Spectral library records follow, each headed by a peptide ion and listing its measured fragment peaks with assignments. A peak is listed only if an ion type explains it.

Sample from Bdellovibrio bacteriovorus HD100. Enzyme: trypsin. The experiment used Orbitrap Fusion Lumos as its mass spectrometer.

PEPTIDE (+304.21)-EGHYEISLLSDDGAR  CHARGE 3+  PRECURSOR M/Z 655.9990
```
110.071 = 14 = imm. H
136.075 = 24 = imm. Y
175.119 = 6 = y1
201.123 = 3 = IS internal
265.117 = 3 = YE-CO internal
286.151 = 2 = y3-NH3
293.113 = 6 = YE internal
303.177 = 37 = y3
314.672 = 71 = b3 2+
396.203 = 39 = b4 2+
418.203 = 21 = y4
434.256 = 9 = b1
460.725 = 100 = b5 2+
491.278 = 29 = b2
517.266 = 13 = b6 2+
533.230 = 5 = y5
551.777 = 35 = b7-H2O 2+
560.782 = 12 = b7 2+
600.341 = 11 = a3
603.233 = 2 = y6-NH3
608.319 = 4 = b8-H2O 2+
620.262 = 27 = y6
628.336 = 51 = b3
715.335 = 1 = y7-H2O
716.320 = 2 = y7-NH3
733.346 = 32 = y7
763.405 = 2 = a4
791.399 = 4 = b4
846.429 = 19 = y8
892.447 = 1 = a5
915.449 = 3 = y9-H2O
920.442 = 7 = b5
933.461 = 53 = y9
1028.535 = 2 = y10-H2O
1033.526 = 1 = b6
1046.545 = 25 = y10
1157.577 = 4 = y11-H2O
1175.587 = 18 = y11
1338.650 = 8 = y12
```
Estimated probability: 99%

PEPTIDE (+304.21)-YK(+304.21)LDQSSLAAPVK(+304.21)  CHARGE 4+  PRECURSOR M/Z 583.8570
```
305.214 = 15 = cleaved tag
324.224 = 38 = y3 2+
450.793 = 44 = b2 2+
451.322 = 100 = y1
507.334 = 49 = b3 2+
550.387 = 41 = y2
564.848 = 80 = b4 2+
628.876 = 33 = b5 2+
647.441 = 98 = y3
663.389 = 19 = b6-H2O 2+
672.394 = 29 = b6 2+
706.905 = 76 = b7-H2O 2+
715.909 = 83 = b7 2+
763.449 = 15 = b8-H2O 2+
772.453 = 38 = b8 2+
807.972 = 27 = b9 2+
```
Estimated probability: 99%

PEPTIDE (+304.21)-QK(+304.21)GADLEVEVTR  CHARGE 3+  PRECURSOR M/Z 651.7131
```
259.140 = 13 = y2-NH3
276.167 = 11 = y2
305.214 = 18 = cleaved tag
358.207 = 7 = y3-NH3
375.235 = 44 = y3
405.277 = 6 = a1
433.273 = 18 = b1
461.801 = 7 = b3 2+
497.319 = 7 = b4 2+
504.277 = 12 = y4
554.833 = 68 = b5 2+
603.343 = 50 = y5
675.897 = 42 = b7 2+
725.433 = 21 = b8 2+
732.386 = 8 = y6
760.928 = 14 = y11 2+
789.952 = 41 = b9 2+
790.453 = 46 = b9 2+ iso1
845.471 = 100 = y7
960.498 = 18 = y8
1031.530 = 8 = y9
1088.556 = 36 = y10
```
Estimated probability: 99%

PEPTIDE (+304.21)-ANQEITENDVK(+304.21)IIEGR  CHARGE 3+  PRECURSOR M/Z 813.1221
```
232.140 = 81 = y2
305.214 = 38 = cleaved tag
348.255 = 15 = a1
361.183 = 17 = y3
376.253 = 47 = b1
474.266 = 37 = y4
490.294 = 34 = b2
559.863 = 56 = y7 2+
587.348 = 29 = y5
618.352 = 34 = b3
674.399 = 32 = y9 2+
747.395 = 100 = b4
789.446 = 22 = y11 2+
807.449 = 55 = precursor-NH3 3+
845.984 = 28 = y12 2+
860.478 = 57 = b5
917.496 = 10 = b11-NH3 2+
926.007 = 41 = b11 2+
961.526 = 14 = b6
966.034 = 13 = y14-NH3 2+
974.537 = 20 = y14 2+
982.553 = 12 = b12 2+
1019.660 = 14 = y6
1031.559 = 47 = y15 2+
1090.572 = 22 = b7
1094.596 = 13 = b14-H2O 2+
1233.750 = 12 = y8
1319.629 = 26 = b9
1347.794 = 29 = y9
1476.835 = 12 = y10
1577.887 = 43 = y11
1690.980 = 21 = y12
1820.001 = 18 = y13
```
Estimated probability: 99%

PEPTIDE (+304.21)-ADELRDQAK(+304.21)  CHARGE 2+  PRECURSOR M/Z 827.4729
```
305.214 = 15 = cleaved tag
348.257 = 4 = a1
376.251 = 11 = b1
451.318 = 17 = y1
491.277 = 29 = b2
502.772 = 5 = b6 2+
517.817 = 28 = y6 2+
522.357 = 12 = y2
566.799 = 6 = b7 2+
573.333 = 3 = y7-H2O 2+
582.338 = 72 = y7 2+
592.323 = 4 = a3
602.318 = 6 = b8 2+
620.321 = 16 = b3
633.390 = 5 = y3-NH3
639.850 = 4 = y8 2+
650.415 = 31 = y3
733.406 = 6 = b4
747.429 = 4 = y4-H2O
765.443 = 14 = y4
818.468 = 34 = precursor-H2O 2+
818.960 = 100 = precursor-NH3 2+
889.504 = 13 = b5
921.543 = 6 = y5
987.505 = 11 = b6-NH3
1004.532 = 53 = b6
1034.627 = 24 = y6
1115.561 = 6 = b7-NH3
1132.591 = 7 = b7
1145.658 = 3 = y7-H2O
1146.649 = 4 = y7-NH3
1163.668 = 36 = y7
1175.630 = 7 = a8
1186.600 = 5 = b8-NH3
1203.626 = 14 = b8
1261.677 = 6 = y8-NH3
1278.695 = 7 = y8
```
Estimated probability: 99%